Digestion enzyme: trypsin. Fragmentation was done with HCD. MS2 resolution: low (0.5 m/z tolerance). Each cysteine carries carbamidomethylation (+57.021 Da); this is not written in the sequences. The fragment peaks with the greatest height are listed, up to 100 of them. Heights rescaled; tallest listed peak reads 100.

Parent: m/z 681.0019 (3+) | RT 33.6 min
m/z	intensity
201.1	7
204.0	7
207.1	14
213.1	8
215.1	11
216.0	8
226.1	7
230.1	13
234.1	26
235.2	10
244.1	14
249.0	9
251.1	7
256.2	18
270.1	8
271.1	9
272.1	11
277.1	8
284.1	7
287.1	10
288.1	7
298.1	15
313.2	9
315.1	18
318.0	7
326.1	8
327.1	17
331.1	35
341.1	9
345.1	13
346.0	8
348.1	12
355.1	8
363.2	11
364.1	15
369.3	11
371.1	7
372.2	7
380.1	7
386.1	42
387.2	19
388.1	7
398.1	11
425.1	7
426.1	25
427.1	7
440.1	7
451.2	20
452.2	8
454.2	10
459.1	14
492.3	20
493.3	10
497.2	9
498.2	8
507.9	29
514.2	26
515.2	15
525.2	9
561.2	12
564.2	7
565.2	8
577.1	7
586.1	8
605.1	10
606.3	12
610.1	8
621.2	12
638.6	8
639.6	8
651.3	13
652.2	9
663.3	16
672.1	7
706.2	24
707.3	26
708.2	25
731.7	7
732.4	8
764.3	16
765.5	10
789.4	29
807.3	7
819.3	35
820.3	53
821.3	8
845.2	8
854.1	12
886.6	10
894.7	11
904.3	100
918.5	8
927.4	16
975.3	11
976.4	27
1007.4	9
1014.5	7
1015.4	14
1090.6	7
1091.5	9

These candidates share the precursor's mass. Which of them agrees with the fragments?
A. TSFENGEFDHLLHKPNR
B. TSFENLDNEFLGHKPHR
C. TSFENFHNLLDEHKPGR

Answer: A
Matched b and y ion counts: 14 for A, 5 for B and 5 for C.

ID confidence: very high, 99%
Explained peaks: y3 at 386.1, b14-H2O 2+ at 819.3, y8 2+ at 507.9, y4 at 514.2, y6 or b13 2+ at 764.3, y5 at 651.3, y4-NH3 at 497.2, y9 2+ at 565.2, y8 at 1014.5, y12 2+ at 731.7